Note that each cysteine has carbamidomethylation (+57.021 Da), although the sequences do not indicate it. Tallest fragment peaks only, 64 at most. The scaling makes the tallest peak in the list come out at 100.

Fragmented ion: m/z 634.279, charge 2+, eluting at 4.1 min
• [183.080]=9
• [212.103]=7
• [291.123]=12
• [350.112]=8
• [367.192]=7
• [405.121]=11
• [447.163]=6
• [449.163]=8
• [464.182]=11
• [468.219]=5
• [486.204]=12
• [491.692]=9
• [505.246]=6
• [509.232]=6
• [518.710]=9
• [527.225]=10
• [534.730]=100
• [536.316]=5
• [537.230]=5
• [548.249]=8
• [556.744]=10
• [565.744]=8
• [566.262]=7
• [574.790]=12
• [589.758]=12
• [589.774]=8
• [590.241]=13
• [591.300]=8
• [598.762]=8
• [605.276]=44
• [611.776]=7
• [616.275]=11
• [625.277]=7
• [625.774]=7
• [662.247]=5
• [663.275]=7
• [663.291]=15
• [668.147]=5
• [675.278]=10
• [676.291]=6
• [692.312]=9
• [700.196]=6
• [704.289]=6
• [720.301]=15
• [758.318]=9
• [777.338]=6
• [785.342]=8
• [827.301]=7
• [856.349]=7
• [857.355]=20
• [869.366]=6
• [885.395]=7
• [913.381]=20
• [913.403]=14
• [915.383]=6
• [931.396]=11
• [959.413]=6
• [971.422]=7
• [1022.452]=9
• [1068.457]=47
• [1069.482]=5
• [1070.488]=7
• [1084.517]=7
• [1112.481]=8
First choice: AQPNHDPNTHH (prob. 0.99)
Modifications: none | Elemental formula: C52H74N20O18 | Explained intensity: 48% | Backbone bonds with an ion: 7 of 10 | Protein match: 5'-3' exoribonuclease 2 (XRN2, Q9H0D6) | Location: 217-227 | Observed mass: 1266.543 Da | Termini: one end was not made by the enzyme | Residues the ladder does not order: P7-H10
Interpreted peaks:
605.276	y(5)
720.301	y(6)
857.355	y(7)
486.204	y(8)²⁺
1068.457	y(9)
534.730	y(9)²⁺
598.762	y(10)²⁺
548.249	b(5)
663.291	b(6)
1112.481	b(10)
556.744	b(10)²⁺
589.758	y(10)-H2O²⁺
590.241	y(10)-NH3²⁺
625.277	parent-H2O²⁺
625.774	parent-NH3²⁺
212.103	int PN
675.278	int PNHDPN

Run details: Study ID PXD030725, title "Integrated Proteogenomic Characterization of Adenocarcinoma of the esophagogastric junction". Sample: Homo sapiens. Sample details: material: esophagogastric junction tissue. The digestion used trypsin. The measurements were made on autoflex.